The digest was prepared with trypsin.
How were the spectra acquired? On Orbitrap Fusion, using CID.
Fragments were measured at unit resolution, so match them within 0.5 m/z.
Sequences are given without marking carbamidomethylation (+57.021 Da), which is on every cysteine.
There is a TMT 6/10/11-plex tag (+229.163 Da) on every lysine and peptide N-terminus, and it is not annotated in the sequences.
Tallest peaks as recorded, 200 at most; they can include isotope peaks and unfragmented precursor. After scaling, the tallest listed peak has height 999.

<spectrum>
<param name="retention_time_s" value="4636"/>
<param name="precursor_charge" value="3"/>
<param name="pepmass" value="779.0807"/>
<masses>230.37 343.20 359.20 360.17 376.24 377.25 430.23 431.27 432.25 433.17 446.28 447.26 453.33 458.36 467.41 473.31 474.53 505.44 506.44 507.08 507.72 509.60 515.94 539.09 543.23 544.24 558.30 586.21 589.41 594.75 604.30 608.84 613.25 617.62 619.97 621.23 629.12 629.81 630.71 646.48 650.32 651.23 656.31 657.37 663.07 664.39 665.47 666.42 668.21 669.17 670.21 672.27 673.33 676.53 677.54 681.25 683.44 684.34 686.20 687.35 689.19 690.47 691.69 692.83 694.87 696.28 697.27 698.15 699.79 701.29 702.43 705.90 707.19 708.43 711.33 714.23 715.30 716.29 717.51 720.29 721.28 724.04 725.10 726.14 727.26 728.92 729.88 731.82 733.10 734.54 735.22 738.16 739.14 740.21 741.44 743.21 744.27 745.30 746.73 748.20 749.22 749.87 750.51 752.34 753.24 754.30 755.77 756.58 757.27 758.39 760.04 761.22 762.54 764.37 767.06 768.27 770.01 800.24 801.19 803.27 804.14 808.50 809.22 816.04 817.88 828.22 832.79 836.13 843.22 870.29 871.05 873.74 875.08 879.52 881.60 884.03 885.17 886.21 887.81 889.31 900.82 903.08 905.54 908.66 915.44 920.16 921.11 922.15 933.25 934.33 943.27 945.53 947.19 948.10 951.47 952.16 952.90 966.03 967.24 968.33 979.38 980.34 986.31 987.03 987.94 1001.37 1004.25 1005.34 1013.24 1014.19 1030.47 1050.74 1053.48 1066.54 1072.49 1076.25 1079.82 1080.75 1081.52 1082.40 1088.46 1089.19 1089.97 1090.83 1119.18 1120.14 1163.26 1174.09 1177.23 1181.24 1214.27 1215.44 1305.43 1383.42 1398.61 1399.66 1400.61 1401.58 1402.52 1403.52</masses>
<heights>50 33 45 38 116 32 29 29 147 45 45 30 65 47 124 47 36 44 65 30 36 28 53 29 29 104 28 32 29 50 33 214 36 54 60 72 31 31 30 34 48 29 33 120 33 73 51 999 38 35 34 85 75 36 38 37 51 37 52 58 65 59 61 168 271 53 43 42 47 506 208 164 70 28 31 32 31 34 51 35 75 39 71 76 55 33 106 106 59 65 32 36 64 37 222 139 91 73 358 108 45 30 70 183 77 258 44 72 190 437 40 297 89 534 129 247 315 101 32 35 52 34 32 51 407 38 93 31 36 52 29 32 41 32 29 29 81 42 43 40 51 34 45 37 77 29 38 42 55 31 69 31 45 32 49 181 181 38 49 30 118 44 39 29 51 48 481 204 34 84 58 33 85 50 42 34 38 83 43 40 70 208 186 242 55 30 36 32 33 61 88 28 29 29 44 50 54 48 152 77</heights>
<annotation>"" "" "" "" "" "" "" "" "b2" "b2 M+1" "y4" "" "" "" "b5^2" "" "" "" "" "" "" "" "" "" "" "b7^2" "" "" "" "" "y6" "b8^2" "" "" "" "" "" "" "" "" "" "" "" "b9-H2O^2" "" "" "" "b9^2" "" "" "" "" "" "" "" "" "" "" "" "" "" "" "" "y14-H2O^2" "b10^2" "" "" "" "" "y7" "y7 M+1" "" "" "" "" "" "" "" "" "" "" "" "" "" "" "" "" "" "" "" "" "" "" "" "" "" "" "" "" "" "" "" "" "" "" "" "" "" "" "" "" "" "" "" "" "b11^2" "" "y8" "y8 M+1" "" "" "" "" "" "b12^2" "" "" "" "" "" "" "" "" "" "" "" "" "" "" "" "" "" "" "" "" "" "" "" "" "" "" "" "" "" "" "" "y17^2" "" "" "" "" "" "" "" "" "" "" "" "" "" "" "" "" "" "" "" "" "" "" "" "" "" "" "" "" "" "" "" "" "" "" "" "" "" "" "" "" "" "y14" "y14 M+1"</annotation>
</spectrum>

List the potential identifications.
SDKGSPGEDGFVPSALGTR (very high, 99%)

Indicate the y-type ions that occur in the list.
y4, y6, y7, y8, y14 and y17.

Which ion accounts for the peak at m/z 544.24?
What appears at m/z 544.24 is b7^2, namely the first 7 residues (SDKGSPG), charge 2+.

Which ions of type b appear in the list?
b2, b5, b7, b8, b9, b10, b11 and b12.